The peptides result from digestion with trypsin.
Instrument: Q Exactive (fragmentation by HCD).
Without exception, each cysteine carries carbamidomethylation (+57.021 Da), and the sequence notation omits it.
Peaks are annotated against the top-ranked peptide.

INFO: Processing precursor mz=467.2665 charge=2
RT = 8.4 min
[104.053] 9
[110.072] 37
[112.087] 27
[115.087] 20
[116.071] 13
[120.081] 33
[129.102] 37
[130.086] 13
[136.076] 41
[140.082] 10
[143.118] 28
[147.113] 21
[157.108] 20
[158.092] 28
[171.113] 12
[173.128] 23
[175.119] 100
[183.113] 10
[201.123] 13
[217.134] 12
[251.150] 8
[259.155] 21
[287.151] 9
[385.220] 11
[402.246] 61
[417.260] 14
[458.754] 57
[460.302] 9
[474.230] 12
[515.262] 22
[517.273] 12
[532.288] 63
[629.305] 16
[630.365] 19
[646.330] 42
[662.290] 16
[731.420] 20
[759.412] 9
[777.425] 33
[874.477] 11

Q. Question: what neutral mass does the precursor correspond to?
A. A neutral mass of 932.518 Da follows from (m/z − 1.00728) × 2.

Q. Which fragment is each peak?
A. 175.119 y1 +R; 402.246 y3 +NL; 517.273 y4 +D; 777.425 y6 +FI; 417.260 b3 +RFI; 532.288 b4 +D; 646.330 b5 +N; 759.412 b6 +L; 157.108 y1-H2O; 158.092 y1-NH3; 385.220 y3-NH3; 287.151 b2-NH3; 515.262 b4-NH3; 629.305 b5-NH3; 731.420 a6; 458.754 parent-NH3++; 112.087 immonium R-NH3; 120.081 immonium F

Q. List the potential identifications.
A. RFIDNLR [0.99]

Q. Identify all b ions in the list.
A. b3, b4, b5 and b6.